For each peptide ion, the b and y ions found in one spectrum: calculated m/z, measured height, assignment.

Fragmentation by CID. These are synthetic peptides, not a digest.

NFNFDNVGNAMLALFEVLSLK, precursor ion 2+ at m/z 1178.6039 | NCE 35
347.23;40 y3+
376.16;40 b3+
460.31;70 y4+
523.23;60 b4+
559.38;90 y5+
566.85;20 y10++
632.37;20 y11++
638.26;70 b5+
667.89;20 y12++
688.42;160 y6+
724.91;30 y13++
752.30;60 b6+
753.42;60 y14++
802.96;40 y15++
835.49;430 y7+
851.37;250 b7+
859.98;20 y16++
908.39;100 b8+
917.49;70 y17++
948.58;370 y8+
991.03;300 y18++
1019.61;410 y9+
1022.43;80 b9+
1048.05;160 y19++
1093.47;170 b10+
1132.70;320 y10+
1224.51;60 b11+
1263.74;440 y11+
1334.78;200 y12+
1337.59;80 b12+
1408.63;90 b13+
1448.82;140 y13+
1505.84;999 y14+
1521.72;90 b14+
1604.91;150 y15+
1668.78;50 b15+
1718.95;150 y16+
1797.83;30 b16+
1833.98;70 y17+
1896.89;20 b17+
1981.05;30 y18+

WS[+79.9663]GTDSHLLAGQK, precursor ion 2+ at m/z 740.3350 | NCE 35
275.17;30 y2+
315.20;10 y6++
332.19;150 y3+
354.08;70 b2+
403.23;230 y4+
411.11;20 b3+
426.14;10 b7++
427.25;40 y8++
482.68;110 b8++
484.76;40 y9++
512.15;50 b4+
516.31;280 y5+
535.29;10 y10++
539.22;120 b9++
563.80;569 y11++
574.74;50 b10++
603.25;180 b11++
627.18;999 b5+
629.40;90 y6+
647.30;490 y12++
667.28;679 b12++
714.21;230 b6+
766.46;150 y7+
851.27;30 b7+
853.49;420 y8+
964.36;90 b8+
968.52;70 y9+
1069.56;40 y10+
1077.44;100 b9+
1126.59;100 y11+
1148.48;80 b10+
1205.50;50 b11+
1333.56;180 b12+

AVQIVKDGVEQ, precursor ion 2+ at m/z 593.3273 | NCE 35
171.11;20 b2+
276.12;140 y2+
299.17;380 b3+
375.19;50 y3+
377.73;50 b7++
387.70;20 y7++
412.26;350 b4+
432.21;50 y4+
444.25;20 y8++
455.77;40 b9++
508.27;999 y9++
511.32;649 b5+
520.29;120 b10++
547.24;230 y5+
557.81;90 y10++
639.42;100 b6+
675.33;779 y6+
754.45;70 b7+
774.40;869 y7+
811.47;70 b8+
887.48;659 y8+
910.54;490 b9+
1015.54;80 y9+
1039.58;470 b10+

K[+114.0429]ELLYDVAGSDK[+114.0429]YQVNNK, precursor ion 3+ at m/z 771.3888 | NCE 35
261.16;100 y2+
301.67;10 y5++
372.19;170 b2+
375.20;460 y3+
383.20;20 y6++
438.73;60 b6++
474.27;370 y4+
485.27;260 b3+
488.26;80 b7++
504.27;230 y7++
523.78;30 b8++
552.29;30 b9++
561.78;100 y8++
595.81;50 b10++
598.36;260 b4+
602.33;410 y5+
605.30;120 y9++
633.81;589 y10++
653.32;50 b11++
669.33;430 y11++
718.86;220 y12++
761.42;230 b5+
765.39;220 y6+
776.37;30 y13++
855.92;160 b13++
857.91;450 y14++
876.45;370 b6+
914.45;509 y15++
919.95;100 b14++
969.48;300 b15++
970.99;999 y16++
975.51;350 b7+
1007.53;150 y7+
1026.51;200 b16++
1035.51;130 y17++
1046.55;390 b8+
1083.53;250 b17++
1103.57;130 b9+
1122.55;80 y8+
1190.61;40 b10+
1209.59;80 y9+
1266.61;210 y10+
1305.63;110 b11+
1337.64;120 y11+

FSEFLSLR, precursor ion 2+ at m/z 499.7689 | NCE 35
175.12;70 y1+
235.11;310 b2+
244.66;10 y4++
288.20;150 y2+
318.20;20 y5++
364.15;190 b3+
375.24;699 y3+
382.72;20 y6++
426.23;30 y7++
488.32;509 y4+
511.22;120 b4+
624.30;220 b5+
635.39;729 y5+
711.33;60 b6+
764.43;999 y6+
824.42;40 b7+
851.46;240 y7+

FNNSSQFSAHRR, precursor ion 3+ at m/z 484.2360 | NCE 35
175.12;20 y1+
234.64;20 y3++
262.12;210 b2+
376.16;50 b3+
387.21;20 y6++
451.24;60 y7++
463.19;130 b4+
468.28;60 y3+
494.76;190 y8++
538.27;280 y9++
539.32;50 y4+
595.29;999 y10++
626.35;30 y5+
638.79;30 b11++
652.32;310 y11++

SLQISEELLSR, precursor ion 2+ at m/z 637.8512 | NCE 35
201.12;50 b2+
262.15;430 y2+
329.18;330 b3+
375.24;350 y3+
417.22;10 y7++
442.27;290 b4+
488.32;190 y4+
529.30;599 b5+
537.79;879 y9++
594.34;20 y10++
617.36;230 y5+
658.34;40 b6+
746.40;320 y6+
787.38;110 b7+
833.44;999 y7+
900.47;270 b8+
946.52;699 y8+
1013.55;470 b9+
1074.58;170 y9+
1100.58;110 b10+

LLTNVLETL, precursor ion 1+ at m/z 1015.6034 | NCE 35
442.27;20 b4+
541.33;250 b5+
574.34;20 y5+
654.42;300 b6+
688.39;50 y6+
783.46;619 b7+
789.44;80 y7+
884.51;999 b8+
902.52;50 y8+

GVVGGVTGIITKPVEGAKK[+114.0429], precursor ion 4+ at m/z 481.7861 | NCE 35
157.10;30 b2+
256.17;30 b3+
313.19;30 b4+
421.74;50 y7++
433.27;20 y11+++
452.27;10 y12+++
460.29;10 y3+
469.28;10 b6+
485.79;100 y8++
517.31;30 y4+
536.31;180 y9++
537.99;90 y15+++
556.99;330 y16+++
570.32;10 b7+
590.36;999 b13++
592.85;350 y10++
627.35;40 b8+
646.35;10 y5+
649.40;60 y11++
677.91;130 y12++
728.43;160 y13++
740.43;20 b9+
777.96;10 y14++
806.48;30 y15++
834.99;10 y16++
842.47;20 y7+

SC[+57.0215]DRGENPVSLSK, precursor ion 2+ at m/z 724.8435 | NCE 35
234.14;230 y2+
248.07;10 b2+
347.23;160 y3+
353.13;10 b6++
363.10;30 b3+
410.16;40 b7++
434.26;579 y4+
437.24;10 y8++
458.68;140 b8++
508.22;90 b9++
519.20;130 b4+
533.33;70 y5+
543.80;460 y10++
551.73;250 b10++
576.22;100 b5+
601.31;80 y11++
608.27;50 b11++
630.38;490 y6+
651.79;130 b12++
681.33;50 y12++
705.26;400 b6+
744.43;220 y7+
819.30;979 b7+
873.47;60 y8+
916.36;60 b8+
930.49;150 y9+
1015.43;999 b9+
1086.59;30 y10+
1102.46;390 b10+
1201.62;10 y11+
1215.54;759 b11+
1302.57;290 b12+

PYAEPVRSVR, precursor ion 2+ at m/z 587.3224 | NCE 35
175.12;170 y1+
261.12;430 b2+
274.19;50 y2+
308.70;10 y5++
332.16;350 b3+
357.22;999 y6++
361.22;210 y3+
421.75;140 y7++
450.73;20 b8++
457.26;320 y8++
461.20;519 b4+
500.27;110 b9++
517.32;90 y4+
538.80;310 y9++
558.26;80 b5+
616.39;40 y5+
657.32;30 b6+
713.44;699 y6+
813.43;150 b7+
842.48;90 y7+
900.46;110 b8+
913.52;250 y8+
999.53;789 b9+
1076.58;30 y9+

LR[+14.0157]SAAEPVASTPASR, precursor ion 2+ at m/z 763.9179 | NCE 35
284.21;30 b2+
370.21;50 b7++
371.24;30 b3+
419.74;10 b8++
430.24;90 y4+
442.28;20 b4+
443.24;10 y9++
455.26;30 b9++
498.78;20 b10++
513.31;80 b5+
531.29;50 y5+
597.83;20 b12++
618.32;70 y6+
642.36;519 b6+
676.86;10 b14++
689.36;120 y7+
707.38;30 y14++
739.41;10 b7+
788.43;20 y8+
838.48;60 b8+
885.48;999 y9+
909.52;110 b9+
996.55;120 b10+
1014.52;140 y10+
1085.56;90 y11+
1097.59;180 b11+
1156.60;130 y12+
1243.63;290 y13+
1265.68;40 b13+
1352.72;80 b14+